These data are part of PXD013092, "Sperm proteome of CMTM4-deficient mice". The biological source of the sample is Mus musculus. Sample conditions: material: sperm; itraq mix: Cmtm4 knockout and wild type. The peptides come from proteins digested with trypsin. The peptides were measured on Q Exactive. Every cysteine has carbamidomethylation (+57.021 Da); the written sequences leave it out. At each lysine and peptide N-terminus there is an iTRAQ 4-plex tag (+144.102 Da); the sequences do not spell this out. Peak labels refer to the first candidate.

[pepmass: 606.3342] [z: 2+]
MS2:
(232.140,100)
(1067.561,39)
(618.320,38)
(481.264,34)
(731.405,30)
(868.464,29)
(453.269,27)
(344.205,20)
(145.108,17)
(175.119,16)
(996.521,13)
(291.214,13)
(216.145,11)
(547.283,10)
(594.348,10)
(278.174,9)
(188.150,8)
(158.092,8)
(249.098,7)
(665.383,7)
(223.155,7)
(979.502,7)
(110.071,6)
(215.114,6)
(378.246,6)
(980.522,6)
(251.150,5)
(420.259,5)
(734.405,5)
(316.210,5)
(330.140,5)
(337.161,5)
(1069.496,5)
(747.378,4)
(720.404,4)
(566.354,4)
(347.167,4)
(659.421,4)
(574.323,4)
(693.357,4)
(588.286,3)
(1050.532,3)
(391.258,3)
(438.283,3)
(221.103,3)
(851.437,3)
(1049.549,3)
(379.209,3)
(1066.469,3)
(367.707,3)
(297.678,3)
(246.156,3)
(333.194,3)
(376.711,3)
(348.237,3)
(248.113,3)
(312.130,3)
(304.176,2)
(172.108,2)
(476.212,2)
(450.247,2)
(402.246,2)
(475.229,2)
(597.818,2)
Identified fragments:
y1	175.119
y2	232.140
y3	347.167
y5	547.283
y6	618.320
y7	731.405
y8	868.464
y9	996.521
b1	216.145
b2	344.205
b3	481.264
b4	594.348
b5	665.383
b5^2+	333.194
b6^2+	376.711
b8	980.522
y1-17	158.092
y2-17	215.114
y3-17	330.140
y8-17	851.437
y9-17	979.502
b6-18	734.405
b6-18^2+	367.707
a1	188.150
a2	316.210
a3	453.269
a4	566.354
prec-17^2+	597.818
int. HI-28	223.155
int. HI	251.150
int. QHI	379.209
int. QHIA	450.247
imm(H)	110.071
cleaved tag	145.108
Candidate sequences:
#1 AQHIASIDGR, very high
Modified residues: only the fixed ones
Molecular formula: C48[13C]3H86N17[15N]O16
Monoisotopic mass: 1210.6540 Da
Share of listed intensity explained: 75%
Backbone bonds with an ion: 9 of 9
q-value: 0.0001
Taxon: Mus musculus
Measured neutral mass: 1210.654 Da
Peptide ends: one end was not made by the enzyme
Residues the ladder does not order: none